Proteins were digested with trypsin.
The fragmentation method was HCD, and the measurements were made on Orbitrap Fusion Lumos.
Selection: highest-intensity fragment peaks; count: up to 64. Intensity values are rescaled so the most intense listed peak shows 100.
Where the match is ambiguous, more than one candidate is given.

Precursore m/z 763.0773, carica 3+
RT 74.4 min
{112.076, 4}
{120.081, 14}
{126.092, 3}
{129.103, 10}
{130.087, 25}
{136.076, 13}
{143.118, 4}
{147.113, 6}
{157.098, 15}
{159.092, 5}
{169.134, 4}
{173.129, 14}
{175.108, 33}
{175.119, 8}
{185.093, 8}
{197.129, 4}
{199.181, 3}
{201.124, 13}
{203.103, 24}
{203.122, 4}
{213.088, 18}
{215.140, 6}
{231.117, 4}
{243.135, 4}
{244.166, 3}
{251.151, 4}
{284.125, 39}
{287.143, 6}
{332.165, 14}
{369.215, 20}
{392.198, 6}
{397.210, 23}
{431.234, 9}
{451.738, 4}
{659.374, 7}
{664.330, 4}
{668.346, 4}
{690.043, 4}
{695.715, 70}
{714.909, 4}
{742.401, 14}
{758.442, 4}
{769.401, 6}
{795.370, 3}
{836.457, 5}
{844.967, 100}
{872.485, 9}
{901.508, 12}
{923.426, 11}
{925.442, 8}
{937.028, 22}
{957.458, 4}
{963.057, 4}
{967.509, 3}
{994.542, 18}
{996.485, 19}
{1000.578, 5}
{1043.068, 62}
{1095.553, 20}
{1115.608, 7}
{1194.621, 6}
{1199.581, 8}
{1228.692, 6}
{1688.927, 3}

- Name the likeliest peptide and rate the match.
  TTPDALPYSILDKNVELLER
P(correct): 99%

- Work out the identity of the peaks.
  175.119,y1
659.374,y5
758.442,y6
872.485,y7
1000.578,y8
1115.608,y9
1228.692,y10
714.909,y12++
1688.927,y14
844.967,y14++
901.508,y15++
937.028,y16++
994.542,y17++
1043.068,y18++
695.715,y18+++
203.103,b2
836.457,y14-NH3++
185.093,b2-H2O
175.108,a2
173.129,internal-SI-CO
201.124,internal-SI
213.088,internal-PD
215.140,internal-EL-CO
243.135,internal-EL
284.125,internal-PDA
397.210,internal-PDAL
136.076,immonium Y